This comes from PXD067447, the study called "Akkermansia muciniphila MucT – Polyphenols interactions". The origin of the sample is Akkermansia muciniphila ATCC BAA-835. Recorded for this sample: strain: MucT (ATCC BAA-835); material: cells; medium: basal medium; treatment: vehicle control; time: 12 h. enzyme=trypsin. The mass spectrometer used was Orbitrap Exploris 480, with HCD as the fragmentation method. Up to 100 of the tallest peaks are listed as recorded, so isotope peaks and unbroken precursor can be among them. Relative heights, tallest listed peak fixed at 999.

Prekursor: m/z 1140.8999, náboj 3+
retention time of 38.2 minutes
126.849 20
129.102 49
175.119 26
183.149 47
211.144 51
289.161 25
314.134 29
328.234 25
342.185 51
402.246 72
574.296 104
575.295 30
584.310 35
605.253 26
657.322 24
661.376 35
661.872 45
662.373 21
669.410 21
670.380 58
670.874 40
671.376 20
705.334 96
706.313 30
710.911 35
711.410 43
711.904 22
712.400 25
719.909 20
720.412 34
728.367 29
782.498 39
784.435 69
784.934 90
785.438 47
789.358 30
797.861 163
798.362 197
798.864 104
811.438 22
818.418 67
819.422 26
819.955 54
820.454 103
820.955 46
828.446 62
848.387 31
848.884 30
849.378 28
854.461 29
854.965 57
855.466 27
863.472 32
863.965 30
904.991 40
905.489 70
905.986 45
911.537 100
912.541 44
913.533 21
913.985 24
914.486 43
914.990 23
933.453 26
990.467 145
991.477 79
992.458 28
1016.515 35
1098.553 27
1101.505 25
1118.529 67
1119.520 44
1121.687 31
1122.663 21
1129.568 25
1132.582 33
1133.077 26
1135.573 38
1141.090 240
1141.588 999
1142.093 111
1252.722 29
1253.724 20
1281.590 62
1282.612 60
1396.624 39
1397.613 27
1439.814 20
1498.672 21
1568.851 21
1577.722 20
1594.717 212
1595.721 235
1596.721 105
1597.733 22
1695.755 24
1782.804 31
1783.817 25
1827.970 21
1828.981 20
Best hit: KAKPIMLEPIMSVEASTPTDYQGDIMGDLNR, 0.99
Modifications: none; Formula: C147H242N38O49S3; Precursor mass error: +0.1 ppm; Explained intensity: 63%; Backbone bonds with an ion: 23 of 30; From protein: Elongation factor G (fusA, B2UMU2); Location: 618-648; Order not fixed by the main ion series: K1-K3, P4-M6, P9-I10, P18-T19, G27-D28
Marked peaks: 1595.721 y14 isotope, 1594.717 y14, 798.362 y14²⁺ isotope, 797.861 y14²⁺, 990.467 y9, 1596.721 y14 2nd isotope, 574.296 y5, 798.864 y14²⁺ 2nd isotope, 820.454 b15²⁺ isotope, 911.537 b8, 705.334 y6, 784.934 b14²⁺ isotope, 991.477 y9 isotope, 402.246 y3, 905.489 b17-NH3²⁺, 784.435 b14²⁺, 1118.529 y10, 818.418 y7, 1281.590 y11, 670.380 b12²⁺, 854.965 b16-NH3²⁺, 819.955 b15²⁺, 211.144 PI internal, 342.185 PIM internal, 785.438 b14²⁺ 2nd isotope, 183.149 PI-CO internal, 820.955 b15²⁺ 2nd isotope, 905.986 b17-NH3²⁺ isotope, 661.872 b12-NH3²⁺, 912.541 b8 isotope, 711.410 b13-NH3²⁺, 914.486 b17²⁺ isotope, 904.991 b17-H2O²⁺, 1396.624 y12, 782.498 b7, 710.911 b13-H2O²⁺, 584.310 PIMLE internal, 661.376 b12-H2O²⁺, 720.412 b13²⁺ isotope, 863.472 b16²⁺, 1121.687 b10, 1782.804 y16, 848.387 y15²⁺, 575.295 y5 isotope, 789.358 y14-NH3²⁺, 848.884 y15²⁺ isotope, 314.134 PTD internal, 854.461 b16-H2O²⁺, 1252.722 b11, 849.378 y15²⁺ 2nd isotope, 855.466 b16-NH3²⁺ isotope, 605.253 PTDYQ internal, 175.119 y1, 933.453 y8, 819.422 y7 isotope, 1101.505 y10-NH3, 328.234 b3, 289.161 y2, 1783.817 y16 isotope, 1695.755 y15, 913.985 b17²⁺, 914.990 b17²⁺ 2nd isotope, 1597.733 y14 3rd isotope, 811.438 b15-NH3²⁺, 669.410 b6, 662.373 b12-NH3²⁺ isotope, 719.909 b13²⁺, 1253.724 b11 isotope